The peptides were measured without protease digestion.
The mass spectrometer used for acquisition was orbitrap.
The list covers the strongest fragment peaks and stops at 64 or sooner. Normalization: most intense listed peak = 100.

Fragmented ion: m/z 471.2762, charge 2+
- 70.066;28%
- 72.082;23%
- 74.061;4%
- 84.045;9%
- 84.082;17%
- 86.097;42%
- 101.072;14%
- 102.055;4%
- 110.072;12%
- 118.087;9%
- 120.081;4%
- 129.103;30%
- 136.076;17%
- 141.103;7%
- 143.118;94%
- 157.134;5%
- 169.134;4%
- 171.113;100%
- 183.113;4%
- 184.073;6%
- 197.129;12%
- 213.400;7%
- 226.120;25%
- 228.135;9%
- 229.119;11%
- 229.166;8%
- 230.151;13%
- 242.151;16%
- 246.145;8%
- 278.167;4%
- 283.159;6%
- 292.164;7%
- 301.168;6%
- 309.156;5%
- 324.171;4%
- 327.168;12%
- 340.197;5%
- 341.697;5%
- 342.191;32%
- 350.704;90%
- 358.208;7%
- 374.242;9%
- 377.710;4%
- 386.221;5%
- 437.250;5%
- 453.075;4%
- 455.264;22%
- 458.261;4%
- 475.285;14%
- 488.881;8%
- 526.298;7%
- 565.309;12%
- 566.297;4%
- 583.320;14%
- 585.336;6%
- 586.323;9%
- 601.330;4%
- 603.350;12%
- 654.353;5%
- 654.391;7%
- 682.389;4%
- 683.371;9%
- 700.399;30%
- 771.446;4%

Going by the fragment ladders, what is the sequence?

The 2+ precursor ion, m/z 471.2762, has neutral mass 940.538 Da.

Reading from the C-terminal end, the y series starts at water plus a proton (19.018):
y1 118.087: +99.069 = V
y2 246.145: +128.058 = Q
y3 374.242: +128.097 = K
y4 475.285: +101.043 = T
y5 603.350: +128.065 = Q
y6 700.399: +97.049 = P
y7 771.446: +71.047 = A
End of the y ladder to MH+: 170.10 = a mass that would fit A + V, or G + L/I

b ladder, read from the N-terminal end, beginning with a proton (1.007):
b2 171.113: +170.106 = a mass that would fit A + V, or G + L/I
b3 242.151: +71.038 = A

These steps get as far as {170.106}APQTKQV, leaving the gaps open.

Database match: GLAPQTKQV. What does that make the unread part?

- GL: calculated 170.106, observed 170.106
The peptide's calculated mass is 940.534 Da.

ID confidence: 99%
Ion assignments:
118.09 y1
246.15 y2
374.24 y3
475.29 y4
603.35 y5
700.40 y6
350.70 y6^2
771.45 y7
386.22 y7^2
171.11 b2
242.15 b3
228.14 y2-H2O
229.12 y2-NH3
458.26 y4-NH3
585.34 y5-H2O
586.32 y5-NH3
682.39 y6-H2O
683.37 y6-NH3
341.70 y6-H2O^2
342.19 y6-NH3^2
377.71 y7-NH3^2
340.20 b7-NH3^2
143.12 a2
226.12 int(PQ)
230.15 int(TK)
309.16 int(PQT-H2O)
327.17 int(PQT)
358.21 int(QTK)
455.26 int(PQTK)
583.32 int(PQTKQ)
70.07 immonium P
72.08 immonium V
74.06 immonium T
84.05 immonium Q-NH3
84.08 immonium K-NH3
86.10 immonium L/I
101.07 immonium Q